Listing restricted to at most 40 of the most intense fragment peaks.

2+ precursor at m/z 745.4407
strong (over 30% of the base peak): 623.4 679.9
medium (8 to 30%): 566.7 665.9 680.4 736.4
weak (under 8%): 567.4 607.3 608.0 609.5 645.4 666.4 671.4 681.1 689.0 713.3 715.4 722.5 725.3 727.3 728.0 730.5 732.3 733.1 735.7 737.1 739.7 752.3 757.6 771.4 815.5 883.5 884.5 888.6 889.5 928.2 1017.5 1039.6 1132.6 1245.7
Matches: {"LSLHRPALEDLLL": "99%"}
Monoisotopic mass: 1488.8664 Da; Error: +0.3 ppm; Explained intensity: 70%; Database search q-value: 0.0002; Observed mass: 1488.867 Da; Peptide ends: one end was not made by the enzyme
Interpreted peaks: 715.4 is y6, 883.5 is y8, 1039.6 is y9, 645.4 is y11^2, 689.0 is y12^2, 607.3 is b5, 888.6 is b8, 1017.5 is b9, 1132.6 is b10, 566.7 is b10^2, 1245.7 is b11, 623.4 is b11^2, 679.9 is b12^2 or y12-H2O^2, 736.4 is p-H2O^2, 884.5 is y8+i

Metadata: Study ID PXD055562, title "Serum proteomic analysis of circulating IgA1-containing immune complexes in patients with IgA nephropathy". organism=Homo sapiens. Cleavage enzyme: trypsin. Note that the instrument was LTQ Orbitrap Velos. Fragments were measured at unit resolution, so match them within 0.5 m/z.